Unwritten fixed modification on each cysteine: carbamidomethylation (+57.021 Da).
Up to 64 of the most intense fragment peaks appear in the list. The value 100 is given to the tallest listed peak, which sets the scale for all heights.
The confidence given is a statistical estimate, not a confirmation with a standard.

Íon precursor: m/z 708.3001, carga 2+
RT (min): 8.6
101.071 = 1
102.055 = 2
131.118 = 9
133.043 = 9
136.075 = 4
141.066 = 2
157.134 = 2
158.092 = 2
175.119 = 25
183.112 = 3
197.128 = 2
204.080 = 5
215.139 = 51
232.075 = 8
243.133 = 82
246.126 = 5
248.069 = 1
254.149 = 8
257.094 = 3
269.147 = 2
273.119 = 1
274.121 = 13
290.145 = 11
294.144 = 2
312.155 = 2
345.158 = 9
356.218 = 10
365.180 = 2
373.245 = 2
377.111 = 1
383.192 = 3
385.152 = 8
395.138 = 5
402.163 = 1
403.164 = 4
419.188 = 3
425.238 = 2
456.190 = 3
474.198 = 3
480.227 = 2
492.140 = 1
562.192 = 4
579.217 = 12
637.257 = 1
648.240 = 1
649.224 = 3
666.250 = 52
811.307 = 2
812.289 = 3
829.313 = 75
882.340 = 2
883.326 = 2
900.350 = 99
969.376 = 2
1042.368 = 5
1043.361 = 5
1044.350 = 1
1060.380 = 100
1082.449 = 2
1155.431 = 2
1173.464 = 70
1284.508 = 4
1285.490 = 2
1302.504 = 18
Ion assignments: {"y1+": 175.119, "y2+": 290.145, "y3+": 419.188, "y4+": 579.217, "y5+": 666.250, "y6+": 829.313, "y7+": 900.350, "y8+": 1060.380, "y9+": 1173.464, "y10+": 1302.504, "b2+": 243.133, "b3+": 356.218, "y1-NH3+": 158.092, "y2-NH3+": 273.119, "y3-NH3+": 402.163, "y4-NH3+": 562.192, "y5-H2O+": 648.240, "y5-NH3+": 649.224, "y6-H2O+": 811.307, "y6-NH3+": 812.289, "y7-H2O+": 882.340, "y7-NH3+": 883.326, "y8-H2O+": 1042.368, "y8-NH3+": 1043.361, "y10-NH3+": 1285.490, "a2+": 215.139, "internal CA-CO": 204.080, "internal CA": 232.075, "internal LC-CO": 246.126, "internal SC": 248.069, "internal LC": 274.121, "internal LCA": 345.158, "internal SCE": 377.111, "internal ELC-H2O": 385.152, "internal CAY": 395.138, "internal ELC": 403.164, "internal ELCA": 474.198, "internal SCED": 492.140, "immonium E": 102.055, "immonium C(cam)": 133.043, "immonium Y": 136.075}
Peptide call: IELCAYSCEDR
Estimated probability: 99%
PTMs: only the fixed ones
Elemental formula: C57H90N16O22S2
Error: -0.0 ppm
Cleavages seen: 10 of 10

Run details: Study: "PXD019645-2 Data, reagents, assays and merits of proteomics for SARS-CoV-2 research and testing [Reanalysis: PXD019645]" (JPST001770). Enzyme used for proteolysis: trypsin. The experiment used Orbitrap Fusion Lumos as its mass spectrometer.